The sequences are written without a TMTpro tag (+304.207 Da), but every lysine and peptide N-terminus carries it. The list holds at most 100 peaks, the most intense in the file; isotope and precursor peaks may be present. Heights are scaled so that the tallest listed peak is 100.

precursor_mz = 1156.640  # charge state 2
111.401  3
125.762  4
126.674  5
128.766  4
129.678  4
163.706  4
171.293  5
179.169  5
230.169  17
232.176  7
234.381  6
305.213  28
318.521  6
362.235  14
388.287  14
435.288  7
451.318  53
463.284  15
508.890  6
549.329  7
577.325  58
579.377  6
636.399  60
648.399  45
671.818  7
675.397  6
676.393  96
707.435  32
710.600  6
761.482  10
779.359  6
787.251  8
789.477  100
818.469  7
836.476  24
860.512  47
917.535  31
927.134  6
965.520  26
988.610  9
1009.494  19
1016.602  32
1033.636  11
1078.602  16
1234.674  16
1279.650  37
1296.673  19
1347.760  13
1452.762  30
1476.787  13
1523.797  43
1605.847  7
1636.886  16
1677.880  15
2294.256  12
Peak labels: 305.213 is intact tag, 362.235 is b1, 435.288 is a2, 451.318 is y1, 463.284 is b2, 549.329 is a3, 577.325 is b3, 579.377 is y2, 636.399 is y3, 648.399 is a4, 676.393 is b4, 707.435 is y4, 761.482 is a5, 789.477 is b5, 818.469 is y5-H2O, 836.476 is y5, 860.512 is b6, 917.535 is b7, 965.520 is y6, 988.610 is a8, 1016.602 is b8, 1078.602 is y7, 1234.674 is b9, 1279.650 is y8-NH3, 1296.673 is y8, 1347.760 is b10, 1452.762 is y10, 1476.787 is b11, 1523.797 is y11, 1605.847 is b12, 1636.886 is y12
Candidate peptides:
  GTNVIAGVW[Dioxidation]LEEAGQK (90%)
Molecular formula: C90[13C]14H168N22[15N]4O32
Theoretical neutral mass: 2311.2669 Da
Intensity explained: 83%
Cleavages seen: 15 of 15
Protein match: Plectin (Plec, Q9QXS1)
Species: Mus musculus
Stretches of unproven order: none

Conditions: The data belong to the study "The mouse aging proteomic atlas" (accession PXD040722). In terms of species, the sample is from Mus musculus. Sample details: strain: C57BL/6J; genotype: wild type; mixed in run: ages 6, 15, 24 and 30 months. The protein sample was treated with trypsin for digestion. Source instrument: Orbitrap Fusion Lumos.